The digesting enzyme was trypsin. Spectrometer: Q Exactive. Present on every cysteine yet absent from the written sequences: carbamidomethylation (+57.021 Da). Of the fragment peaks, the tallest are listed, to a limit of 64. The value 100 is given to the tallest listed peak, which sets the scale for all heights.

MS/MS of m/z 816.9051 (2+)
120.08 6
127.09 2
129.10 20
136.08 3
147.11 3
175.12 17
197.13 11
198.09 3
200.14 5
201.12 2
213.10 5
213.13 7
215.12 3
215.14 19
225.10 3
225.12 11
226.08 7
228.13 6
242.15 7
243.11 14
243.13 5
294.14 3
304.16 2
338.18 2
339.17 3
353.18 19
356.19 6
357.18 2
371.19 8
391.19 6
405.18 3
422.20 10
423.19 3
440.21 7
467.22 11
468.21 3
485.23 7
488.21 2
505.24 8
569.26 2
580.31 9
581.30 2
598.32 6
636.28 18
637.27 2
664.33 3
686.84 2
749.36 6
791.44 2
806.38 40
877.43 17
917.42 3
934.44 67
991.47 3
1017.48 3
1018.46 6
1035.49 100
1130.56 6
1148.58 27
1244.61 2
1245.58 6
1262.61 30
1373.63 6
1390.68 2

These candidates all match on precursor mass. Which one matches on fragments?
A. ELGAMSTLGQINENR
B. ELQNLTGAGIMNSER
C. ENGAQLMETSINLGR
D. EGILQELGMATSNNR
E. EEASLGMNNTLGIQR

B: ELQNLTGAGIMNSER. Matched b and y ions by option: 5 for A, 17 for B, 1 for C, 1 for D and 1 for E.

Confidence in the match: secure, 99%
Fragment ions: 175.12 is y1; 200.14 is internal NL-CO; 215.14 is a2; 225.12 is b2-H2O; 228.13 is internal NL; 242.15 is internal LQ; 243.11 is internal QN; 243.13 is b2; 304.16 is y2; 353.18 is b3-H2O; 356.19 is internal LQN; 371.19 is b3; 391.19 is y3; 467.22 is b4-H2O; 468.21 is b4-NH3; 485.23 is b4; 488.21 is y4-NH3; 505.24 is y4; 580.31 is b5-H2O; 581.30 is b5-NH3; 598.32 is b5; 636.28 is y5; 686.84 is y13-H2O 2+; 749.36 is y6; 806.38 is y7; 877.43 is y8; 917.42 is y9-NH3; 934.44 is y9; 1017.48 is y10-H2O; 1018.46 is y10-NH3; 1035.49 is y10; 1130.56 is y11-H2O; 1148.58 is y11; 1244.61 is y12-H2O; 1245.58 is y12-NH3; 1262.61 is y12; 1373.63 is y13-NH3; 1390.68 is y13